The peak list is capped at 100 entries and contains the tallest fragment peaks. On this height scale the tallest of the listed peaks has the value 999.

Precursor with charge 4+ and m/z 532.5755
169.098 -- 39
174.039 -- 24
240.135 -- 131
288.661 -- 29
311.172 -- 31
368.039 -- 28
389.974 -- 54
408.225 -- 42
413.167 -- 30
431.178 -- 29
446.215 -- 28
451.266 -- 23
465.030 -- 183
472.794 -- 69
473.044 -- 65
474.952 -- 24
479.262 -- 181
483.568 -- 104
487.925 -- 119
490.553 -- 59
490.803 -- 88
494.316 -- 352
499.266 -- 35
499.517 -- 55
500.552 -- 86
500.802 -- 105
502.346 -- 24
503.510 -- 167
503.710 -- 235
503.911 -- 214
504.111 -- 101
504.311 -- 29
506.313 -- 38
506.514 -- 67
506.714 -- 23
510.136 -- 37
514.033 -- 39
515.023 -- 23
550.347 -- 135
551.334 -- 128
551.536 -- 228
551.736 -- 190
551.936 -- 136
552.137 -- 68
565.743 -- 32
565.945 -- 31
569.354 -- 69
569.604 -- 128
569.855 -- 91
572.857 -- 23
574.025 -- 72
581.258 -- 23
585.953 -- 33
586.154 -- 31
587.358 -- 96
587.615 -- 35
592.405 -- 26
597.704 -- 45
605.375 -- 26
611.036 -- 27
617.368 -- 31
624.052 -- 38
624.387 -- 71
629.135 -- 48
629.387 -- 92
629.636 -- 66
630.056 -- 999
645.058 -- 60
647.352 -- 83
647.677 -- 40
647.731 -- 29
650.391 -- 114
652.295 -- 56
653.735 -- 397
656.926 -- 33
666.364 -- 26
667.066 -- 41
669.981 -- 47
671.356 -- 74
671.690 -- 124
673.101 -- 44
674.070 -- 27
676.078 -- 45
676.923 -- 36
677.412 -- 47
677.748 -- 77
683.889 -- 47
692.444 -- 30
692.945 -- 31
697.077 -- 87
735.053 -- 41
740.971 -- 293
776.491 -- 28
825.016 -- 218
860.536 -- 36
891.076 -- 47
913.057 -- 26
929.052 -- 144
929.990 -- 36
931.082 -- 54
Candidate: PAAPAAPAPAEKTPVKKKARK
Probability: 99%
Monoisotopic mass: 2126.2688 Da
Precursor error: +1.9 ppm
Explained intensity: 43%
Bonds covered: 12 of 20
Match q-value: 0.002
Protein: Histone H1.4 (H1-4, P10412)
Protein positions: 6-26
Species: Homo sapiens
Neutral mass: 2126.273 Da
Residues whose order the peaks leave open: K12-K17, K18-K21
Matched peaks: 502.346 [y4] | 592.405 [y10++] | 656.926 [y11++] | 692.444 [y12++] | 740.971 [y13++] | 494.316 [y13+++] | 776.491 [y14++] | 825.016 [y15++] | 550.347 [y15+++] | 860.536 [y16++] | 574.025 [y16+++] | 597.704 [y17+++] | 630.056 [y18+++] | 472.794 [y18++++] | 653.735 [y19+++] | 490.553 [y19++++] | 677.412 [y20+++] | 169.098 [b2] | 240.135 [b3] | 408.225 [b5] | 479.262 [b6] | 647.352 [b8] | 451.266 [a6] | 311.172 [AAPA internal] | 473.044 [y18++++ isotope] | 490.803 [y19++++ isotope] | 677.748 [y20+++ isotope] | 692.945 [y12++ isotope]

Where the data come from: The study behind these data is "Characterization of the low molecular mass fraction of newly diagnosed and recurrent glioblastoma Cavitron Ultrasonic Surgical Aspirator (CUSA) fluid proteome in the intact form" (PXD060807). Species: Homo sapiens. Pilot peptidomic study of the low molecular mass (<10 kDa) fraction of ultrasonic surgical aspirator (CUSA) fluid from newly diagnosed and recurrent glioblastoma. Fluid was pooled by tumor state and collection zone: tumor core, the 5-ALA fluorescent periphery and the non-fluorescent periphery. Each of the six pools was analysed intact by LC-MS in technical triplicate. Sample details: material: CUSA fluid from tumor core; clinical group: newly diagnosed glioblastoma; extract: <10 kDa filtrate, intact peptides (FASP); pooling: pooled across patients. Proteolytic digestion was not part of the sample preparation. Analysis was carried out on LTQ Orbitrap Elite.